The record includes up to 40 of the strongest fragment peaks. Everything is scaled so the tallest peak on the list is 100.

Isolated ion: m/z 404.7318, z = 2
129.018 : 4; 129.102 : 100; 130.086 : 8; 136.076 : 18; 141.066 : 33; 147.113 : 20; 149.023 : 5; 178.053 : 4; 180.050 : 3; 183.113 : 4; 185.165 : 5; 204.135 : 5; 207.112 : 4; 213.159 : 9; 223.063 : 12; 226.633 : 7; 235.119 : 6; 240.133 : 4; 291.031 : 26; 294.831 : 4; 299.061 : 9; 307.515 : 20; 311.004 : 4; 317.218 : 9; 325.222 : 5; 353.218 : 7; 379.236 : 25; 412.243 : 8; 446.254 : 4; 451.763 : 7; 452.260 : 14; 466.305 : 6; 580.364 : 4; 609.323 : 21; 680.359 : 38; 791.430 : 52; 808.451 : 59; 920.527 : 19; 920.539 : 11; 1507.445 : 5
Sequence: KAYELGK
Conf.: confident, 99%
Also possible: none close
PTMs: none; Molecular formula: C37H61N9O11; Mass error: -0.0 ppm; Backbone bonds with an ion: 5 of 6; Stretches of unproven order: Y3-E4
Fragment matches: y1 at 147.11; y2 at 204.14; y3 at 317.22; y5 at 609.32; y6 at 680.36; y1-H2O at 129.10; y1-NH3 at 130.09; b2-NH3 at 183.11; prec at 808.45; imm. Y at 136.08

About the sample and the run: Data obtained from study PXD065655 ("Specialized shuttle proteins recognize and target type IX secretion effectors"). Taxonomy: Flavobacterium johnsoniae. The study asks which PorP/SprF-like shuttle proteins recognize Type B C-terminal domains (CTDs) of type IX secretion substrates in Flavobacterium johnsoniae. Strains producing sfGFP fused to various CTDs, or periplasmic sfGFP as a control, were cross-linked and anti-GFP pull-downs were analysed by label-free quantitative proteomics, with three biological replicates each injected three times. Experimental condition: strain: CJ1827 (streptomycin-resistant derivative of ATCC 17061); material: cell lysate; medium: Casitone Yeast Extract (CYE); extract: anti-GFP co-immunoprecipitation after DSSO cross-linking. Protein cleavage by trypsin. For these measurements the instrument was Q Exactive Plus. Fragment m/z values are singly charged equivalents where a charge could be assigned, and as recorded otherwise.